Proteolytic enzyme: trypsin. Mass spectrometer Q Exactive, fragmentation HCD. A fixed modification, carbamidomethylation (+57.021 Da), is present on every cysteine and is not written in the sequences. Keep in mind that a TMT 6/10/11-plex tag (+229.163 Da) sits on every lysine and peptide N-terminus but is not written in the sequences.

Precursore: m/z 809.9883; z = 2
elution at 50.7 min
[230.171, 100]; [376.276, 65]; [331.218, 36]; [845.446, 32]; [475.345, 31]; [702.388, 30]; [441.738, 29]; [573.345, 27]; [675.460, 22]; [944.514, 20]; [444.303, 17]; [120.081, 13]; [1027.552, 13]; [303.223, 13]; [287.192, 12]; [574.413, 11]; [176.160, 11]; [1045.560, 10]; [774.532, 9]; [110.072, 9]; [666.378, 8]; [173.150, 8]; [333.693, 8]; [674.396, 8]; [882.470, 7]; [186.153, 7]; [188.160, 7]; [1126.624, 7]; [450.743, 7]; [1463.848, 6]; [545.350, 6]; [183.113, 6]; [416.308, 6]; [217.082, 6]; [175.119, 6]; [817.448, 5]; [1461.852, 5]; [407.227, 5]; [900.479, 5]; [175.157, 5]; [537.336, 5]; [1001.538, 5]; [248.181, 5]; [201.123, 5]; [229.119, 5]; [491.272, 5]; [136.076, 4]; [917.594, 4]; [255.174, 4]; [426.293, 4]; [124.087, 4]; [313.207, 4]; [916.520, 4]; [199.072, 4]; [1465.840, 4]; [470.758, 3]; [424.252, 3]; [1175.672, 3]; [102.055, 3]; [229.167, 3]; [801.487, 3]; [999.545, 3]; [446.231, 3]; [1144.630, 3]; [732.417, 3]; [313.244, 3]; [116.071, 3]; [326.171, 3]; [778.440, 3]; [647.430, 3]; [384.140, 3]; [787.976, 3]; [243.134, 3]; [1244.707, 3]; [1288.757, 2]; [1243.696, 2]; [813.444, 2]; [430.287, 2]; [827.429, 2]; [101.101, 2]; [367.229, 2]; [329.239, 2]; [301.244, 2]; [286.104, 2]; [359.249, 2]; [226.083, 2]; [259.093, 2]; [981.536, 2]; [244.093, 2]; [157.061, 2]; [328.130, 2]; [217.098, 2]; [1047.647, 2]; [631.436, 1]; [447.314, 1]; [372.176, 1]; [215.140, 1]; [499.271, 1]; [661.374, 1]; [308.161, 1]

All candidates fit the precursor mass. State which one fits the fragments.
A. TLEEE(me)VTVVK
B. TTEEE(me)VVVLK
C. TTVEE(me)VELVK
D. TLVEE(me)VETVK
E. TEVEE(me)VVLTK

A, which is TLEEE(me)VTVVK. Matches (b and y ions) = 17 for A, 4 for B, 6 for C, 8 for D and 4 for E.

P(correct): 0.90
Annotation:
376.276: y1
475.345: y2
574.413: y3
675.460: y4
774.532: y5
917.594: y6
1175.672: y8
1288.757: y9
331.218: b1
444.303: b2
573.345: b3
702.388: b4
845.446: b5
944.514: b6
1045.560: b7
1144.630: b8
1243.696: b9
359.249: y1-NH3
426.293: b2-H2O
827.429: b5-H2O
1027.552: b7-H2O
1126.624: b8-H2O
303.223: a1
416.308: a2
545.350: a3
674.396: a4
817.448: a5
916.520: a6
183.113: VT-H2O internal
201.123: VT internal
215.140: LE-CO internal
243.134: LE internal
259.093: EE internal
372.176: LEE internal
102.055: imm E
230.171: whole tag
1244.707: b9 isotope